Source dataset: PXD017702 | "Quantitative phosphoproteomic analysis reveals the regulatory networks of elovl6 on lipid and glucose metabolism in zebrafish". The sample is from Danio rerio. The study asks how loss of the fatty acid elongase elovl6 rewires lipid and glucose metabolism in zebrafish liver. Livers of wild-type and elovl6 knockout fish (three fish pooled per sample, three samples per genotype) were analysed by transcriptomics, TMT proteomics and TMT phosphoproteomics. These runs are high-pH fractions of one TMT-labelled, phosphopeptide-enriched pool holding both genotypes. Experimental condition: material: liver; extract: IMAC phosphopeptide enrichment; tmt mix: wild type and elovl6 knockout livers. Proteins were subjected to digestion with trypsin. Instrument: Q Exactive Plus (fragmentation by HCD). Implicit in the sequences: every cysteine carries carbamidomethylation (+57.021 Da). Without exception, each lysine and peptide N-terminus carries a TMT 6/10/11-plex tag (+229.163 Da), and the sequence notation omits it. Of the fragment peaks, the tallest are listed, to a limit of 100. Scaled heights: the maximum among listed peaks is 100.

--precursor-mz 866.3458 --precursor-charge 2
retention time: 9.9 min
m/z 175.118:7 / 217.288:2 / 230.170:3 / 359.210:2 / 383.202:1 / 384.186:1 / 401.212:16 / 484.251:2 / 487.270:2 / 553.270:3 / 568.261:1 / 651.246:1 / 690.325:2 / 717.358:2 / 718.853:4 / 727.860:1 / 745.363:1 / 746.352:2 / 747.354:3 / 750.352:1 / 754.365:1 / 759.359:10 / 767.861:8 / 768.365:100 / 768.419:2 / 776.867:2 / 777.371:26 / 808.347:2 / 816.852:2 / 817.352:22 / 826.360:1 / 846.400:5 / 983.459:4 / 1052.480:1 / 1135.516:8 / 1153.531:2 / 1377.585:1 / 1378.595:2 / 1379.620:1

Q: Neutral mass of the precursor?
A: 1730.677 Da, found by subtracting 1.00728 from the m/z and multiplying the difference by 2.

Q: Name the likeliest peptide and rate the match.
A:
1. EQTEEHS[+79.9663]T[+79.9663]PER - 0.99

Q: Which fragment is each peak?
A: {"y1": 175.118, "tag ion": 230.170, "b1": 359.210, "y3-H2O": 383.202, "y3-NH3": 384.186, "y3": 401.212, "y4-H3PO4": 484.251, "b2": 487.270, "y5-H3PO4": 651.246, "b4": 717.358, "p-H3PO4^2": 817.352, "b5": 846.400, "b6": 983.459, "b7-H3PO4": 1052.480}

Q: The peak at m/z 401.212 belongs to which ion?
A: m/z 401.212 represents y3, namely the last 3 residues (PER), charge 1+.

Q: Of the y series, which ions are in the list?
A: y1 and y3.

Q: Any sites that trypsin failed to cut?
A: No missed cleavages.

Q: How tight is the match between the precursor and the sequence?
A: With a calculated m/z of 866.3449, the error comes to +1.0 ppm.